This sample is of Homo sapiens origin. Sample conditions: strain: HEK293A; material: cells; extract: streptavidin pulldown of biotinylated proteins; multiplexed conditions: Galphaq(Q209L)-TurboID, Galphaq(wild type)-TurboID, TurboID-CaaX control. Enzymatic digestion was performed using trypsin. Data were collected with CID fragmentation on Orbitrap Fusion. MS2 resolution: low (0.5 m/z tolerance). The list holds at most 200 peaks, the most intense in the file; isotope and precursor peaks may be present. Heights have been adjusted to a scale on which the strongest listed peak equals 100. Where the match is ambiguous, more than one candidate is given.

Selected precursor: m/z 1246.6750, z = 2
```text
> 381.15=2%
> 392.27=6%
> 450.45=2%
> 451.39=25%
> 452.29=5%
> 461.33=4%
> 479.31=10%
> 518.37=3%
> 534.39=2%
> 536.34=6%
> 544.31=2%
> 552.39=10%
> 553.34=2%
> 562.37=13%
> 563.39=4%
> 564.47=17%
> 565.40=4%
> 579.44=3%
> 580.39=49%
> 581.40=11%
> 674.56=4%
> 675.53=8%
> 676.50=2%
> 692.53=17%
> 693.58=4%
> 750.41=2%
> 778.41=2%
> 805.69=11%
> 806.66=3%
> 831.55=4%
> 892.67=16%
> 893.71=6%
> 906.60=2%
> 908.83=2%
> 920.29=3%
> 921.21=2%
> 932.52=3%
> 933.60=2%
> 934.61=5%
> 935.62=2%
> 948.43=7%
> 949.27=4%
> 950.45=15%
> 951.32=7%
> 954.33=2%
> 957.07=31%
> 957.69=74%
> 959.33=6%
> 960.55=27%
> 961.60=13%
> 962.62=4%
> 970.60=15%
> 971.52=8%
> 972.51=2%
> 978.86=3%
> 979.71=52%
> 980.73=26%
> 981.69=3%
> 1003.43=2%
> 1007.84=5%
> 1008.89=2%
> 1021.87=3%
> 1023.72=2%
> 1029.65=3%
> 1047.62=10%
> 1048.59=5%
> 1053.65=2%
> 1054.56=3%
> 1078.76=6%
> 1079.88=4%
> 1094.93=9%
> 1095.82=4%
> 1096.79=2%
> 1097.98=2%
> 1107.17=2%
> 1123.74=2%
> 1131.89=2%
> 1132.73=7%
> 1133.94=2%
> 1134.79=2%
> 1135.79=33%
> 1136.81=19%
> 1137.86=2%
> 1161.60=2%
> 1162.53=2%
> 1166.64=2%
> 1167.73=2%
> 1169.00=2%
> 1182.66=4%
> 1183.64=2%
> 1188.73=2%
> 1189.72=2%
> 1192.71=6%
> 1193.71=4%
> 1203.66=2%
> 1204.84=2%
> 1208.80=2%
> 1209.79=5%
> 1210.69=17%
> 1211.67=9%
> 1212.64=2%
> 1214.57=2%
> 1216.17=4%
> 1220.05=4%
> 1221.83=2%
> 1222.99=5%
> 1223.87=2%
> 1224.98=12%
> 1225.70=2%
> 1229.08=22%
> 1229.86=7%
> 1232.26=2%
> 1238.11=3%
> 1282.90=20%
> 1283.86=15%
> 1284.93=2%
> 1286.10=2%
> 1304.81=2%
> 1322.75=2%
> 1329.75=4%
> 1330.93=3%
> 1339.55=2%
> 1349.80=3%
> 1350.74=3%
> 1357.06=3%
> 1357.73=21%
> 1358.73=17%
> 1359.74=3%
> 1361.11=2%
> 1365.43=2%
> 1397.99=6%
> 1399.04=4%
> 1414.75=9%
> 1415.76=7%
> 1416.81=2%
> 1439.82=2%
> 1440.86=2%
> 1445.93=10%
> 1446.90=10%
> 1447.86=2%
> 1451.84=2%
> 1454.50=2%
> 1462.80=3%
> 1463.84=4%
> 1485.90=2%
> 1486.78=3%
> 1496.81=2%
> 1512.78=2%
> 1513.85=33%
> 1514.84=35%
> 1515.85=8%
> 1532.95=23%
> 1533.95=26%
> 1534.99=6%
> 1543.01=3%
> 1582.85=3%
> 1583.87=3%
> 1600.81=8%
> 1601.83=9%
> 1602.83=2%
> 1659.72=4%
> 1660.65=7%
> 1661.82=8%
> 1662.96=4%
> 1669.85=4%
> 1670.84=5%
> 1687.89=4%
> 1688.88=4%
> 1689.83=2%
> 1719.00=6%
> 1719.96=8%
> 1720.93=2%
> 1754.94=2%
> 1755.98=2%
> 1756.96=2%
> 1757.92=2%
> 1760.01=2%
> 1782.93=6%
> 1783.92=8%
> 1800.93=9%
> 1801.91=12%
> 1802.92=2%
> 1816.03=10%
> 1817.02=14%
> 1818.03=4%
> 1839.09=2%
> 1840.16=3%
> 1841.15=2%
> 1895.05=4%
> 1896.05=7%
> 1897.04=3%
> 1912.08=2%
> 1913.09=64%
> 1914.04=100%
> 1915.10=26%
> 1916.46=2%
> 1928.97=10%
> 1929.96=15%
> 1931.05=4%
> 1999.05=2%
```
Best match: (tmtpro)-SSTPPGESYFGVSSLQLK(tmtpro) - very high
Chemical formula: C100[13C]14H180N22[15N]4O35 | Precursor mass error: -4.1 ppm | Explained intensity: 56% | Cleavages seen: 16 of 17 | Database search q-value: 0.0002 | Measured neutral mass: 2491.335 Da
Fragment assignments: [(564.47, "y2+"), (692.53, "y3+"), (805.69, "y4+"), (892.67, "y5+"), (979.71, "y6+"), (1078.76, "y7+"), (1135.79, "y8+"), (1282.90, "y9+"), (1445.93, "y10+"), (1532.95, "y11+"), (1719.00, "y13+"), (1816.03, "y14+"), (1913.09, "y15+"), (957.07, "y15++"), (392.27, "b1+"), (479.31, "b2+"), (580.39, "b3+"), (831.55, "b6+"), (960.55, "b7+"), (1047.62, "b8+"), (1210.69, "b9+"), (1357.73, "b10+"), (1414.75, "b11+"), (1513.85, "b12+"), (1600.81, "b13+"), (1687.89, "b14+"), (1800.93, "b15+"), (1928.97, "b16+"), (674.56, "y3-H2O+"), (675.53, "y3-NH3+"), (1895.05, "y15-H2O+"), (1896.05, "y15-NH3+"), (461.33, "b2-H2O+"), (562.37, "b3-H2O+"), (1029.65, "b8-H2O+"), (1192.71, "b9-H2O+"), (1582.85, "b13-H2O+"), (1669.85, "b14-H2O+"), (1782.93, "b15-H2O+"), (552.39, "a3+"), (932.52, "a7+"), (1182.66, "a9+"), (1329.75, "a10+"), (451.39, "y1+ or a2+"), (565.40, "y2+ isotope"), (581.40, "b3+ isotope"), (676.50, "y3-NH3+ isotope"), (693.58, "y3+ isotope"), (806.66, "y4+ isotope"), (893.71, "y5+ isotope"), (961.60, "b7+ isotope"), (980.73, "y6+ isotope"), (1048.59, "b8+ isotope"), (1079.88, "y7+ isotope"), (1136.81, "y8+ isotope"), (1193.71, "b9-H2O+ isotope"), (1211.67, "b9+ isotope"), (1283.86, "y9+ isotope"), (1358.73, "b10+ isotope"), (1415.76, "b11+ isotope"), (1446.90, "y10+ isotope"), (1533.95, "y11+ isotope"), (1583.87, "b13-H2O+ isotope"), (1601.83, "b13+ isotope"), (1688.88, "b14+ isotope"), (1719.96, "y13+ isotope"), (1801.91, "b15+ isotope"), (1897.04, "y15-NH3+ isotope")]